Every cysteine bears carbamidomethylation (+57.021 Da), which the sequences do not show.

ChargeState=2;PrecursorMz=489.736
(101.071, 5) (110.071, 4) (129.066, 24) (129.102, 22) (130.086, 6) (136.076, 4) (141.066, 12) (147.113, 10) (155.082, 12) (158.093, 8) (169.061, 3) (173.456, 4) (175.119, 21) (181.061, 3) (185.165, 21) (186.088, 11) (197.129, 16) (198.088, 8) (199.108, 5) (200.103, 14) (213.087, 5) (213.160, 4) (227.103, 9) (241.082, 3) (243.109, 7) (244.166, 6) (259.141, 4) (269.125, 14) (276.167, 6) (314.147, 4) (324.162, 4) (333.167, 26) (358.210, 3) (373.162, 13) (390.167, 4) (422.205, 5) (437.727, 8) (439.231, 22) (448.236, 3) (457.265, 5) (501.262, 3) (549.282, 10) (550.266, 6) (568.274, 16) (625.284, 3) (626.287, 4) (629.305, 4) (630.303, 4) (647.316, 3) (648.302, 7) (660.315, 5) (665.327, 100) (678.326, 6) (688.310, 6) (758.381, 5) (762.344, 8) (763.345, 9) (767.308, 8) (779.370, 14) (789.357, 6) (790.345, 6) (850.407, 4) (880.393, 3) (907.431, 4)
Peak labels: {"y1": 175.12, "y2": 276.17, "y3": 439.23, "y4": 568.27, "y5": 665.33, "y5++": 333.17, "y6": 779.37, "y7": 850.41, "y8": 907.43, "b2": 129.07, "b3": 200.10, "b4": 314.15, "y1-NH3": 158.09, "y2-NH3": 259.14, "y3-NH3": 422.21, "y4-H2O": 550.27, "y5-H2O": 647.32, "y5-NH3": 648.30, "y5-H2O++": 324.16, "y6-NH3": 762.34, "a2": 101.07, "internal AN": 186.09, "internal PE-CO": 199.11, "internal PE": 227.10, "internal GAN": 243.11, "internal PEY": 390.17, "Imm-Y": 136.08}
Sequence: AGANPEYTR - 99%
Chemical formula: C41H63N13O15
Theoretical neutral mass: 977.4567 Da
Share of listed intensity explained: 56%
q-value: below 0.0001
Source protein: Phosphoenolpyruvate carboxykinase (ATP) (pckA, Q8REI2)
Species: Fusobacterium nucleatum
Order not shown by the fragments: none

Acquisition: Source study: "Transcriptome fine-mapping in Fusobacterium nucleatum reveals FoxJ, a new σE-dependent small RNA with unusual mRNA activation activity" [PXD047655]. Origin (species): Fusobacterium nucleatum subsp. nucleatum ATCC 23726. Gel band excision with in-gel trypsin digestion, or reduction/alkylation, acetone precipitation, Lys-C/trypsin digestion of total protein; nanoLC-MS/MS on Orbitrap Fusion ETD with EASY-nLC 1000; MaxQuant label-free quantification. The sample: strain: ATCC 23726; material: cells; genome: NZ_CP028109.1. Digested with trypsin. Mass spectrometer Orbitrap Fusion, fragmentation HCD.